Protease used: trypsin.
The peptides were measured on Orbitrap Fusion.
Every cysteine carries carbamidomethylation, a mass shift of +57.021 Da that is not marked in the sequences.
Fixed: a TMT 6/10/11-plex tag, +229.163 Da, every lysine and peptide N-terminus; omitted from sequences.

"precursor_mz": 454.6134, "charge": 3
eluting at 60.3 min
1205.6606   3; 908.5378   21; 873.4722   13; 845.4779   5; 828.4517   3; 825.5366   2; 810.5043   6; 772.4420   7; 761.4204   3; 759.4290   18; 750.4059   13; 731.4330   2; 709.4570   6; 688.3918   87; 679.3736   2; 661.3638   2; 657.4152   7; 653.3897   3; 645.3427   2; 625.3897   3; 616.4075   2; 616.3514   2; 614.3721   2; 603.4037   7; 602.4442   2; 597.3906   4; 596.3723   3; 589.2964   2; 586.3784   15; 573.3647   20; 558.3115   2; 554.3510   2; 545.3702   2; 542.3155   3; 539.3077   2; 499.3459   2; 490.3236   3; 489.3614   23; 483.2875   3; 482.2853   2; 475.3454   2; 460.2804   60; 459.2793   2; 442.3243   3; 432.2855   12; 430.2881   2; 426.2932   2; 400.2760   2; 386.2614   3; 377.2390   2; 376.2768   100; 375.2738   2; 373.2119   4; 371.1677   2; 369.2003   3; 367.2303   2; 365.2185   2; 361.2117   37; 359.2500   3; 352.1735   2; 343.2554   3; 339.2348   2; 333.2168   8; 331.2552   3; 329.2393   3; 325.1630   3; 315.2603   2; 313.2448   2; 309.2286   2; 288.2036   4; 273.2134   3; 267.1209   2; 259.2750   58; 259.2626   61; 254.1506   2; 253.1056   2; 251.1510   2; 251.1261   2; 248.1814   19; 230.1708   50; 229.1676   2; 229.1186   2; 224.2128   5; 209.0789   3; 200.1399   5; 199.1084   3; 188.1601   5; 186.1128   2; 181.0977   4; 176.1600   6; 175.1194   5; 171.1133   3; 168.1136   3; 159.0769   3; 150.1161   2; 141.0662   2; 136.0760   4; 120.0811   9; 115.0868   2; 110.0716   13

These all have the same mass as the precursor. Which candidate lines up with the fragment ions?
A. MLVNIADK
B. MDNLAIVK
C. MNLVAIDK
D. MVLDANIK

It's D: MVLDANIK. b and y ions matched in the spectrum: 3 for A, 3 for B, 2 for C and 9 for D.

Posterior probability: 99%
Peak assignments:
m/z 376.2768: y1
m/z 489.3614: y2
m/z 603.4037: y3
m/z 361.2117: b1
m/z 460.2804: b2
m/z 573.3647: b3
m/z 688.3918: b4
m/z 759.4290: b5
m/z 873.4722: b6
m/z 359.2500: y1-17
m/z 586.3784: y3-17
m/z 657.4152: y4-17
m/z 772.4420: y5-17
m/z 333.2168: a1
m/z 432.2855: a2
m/z 545.3702: a3
m/z 731.4330: a5
m/z 845.4779: a6
m/z 229.1186: int LD
m/z 230.1708: cleaved tag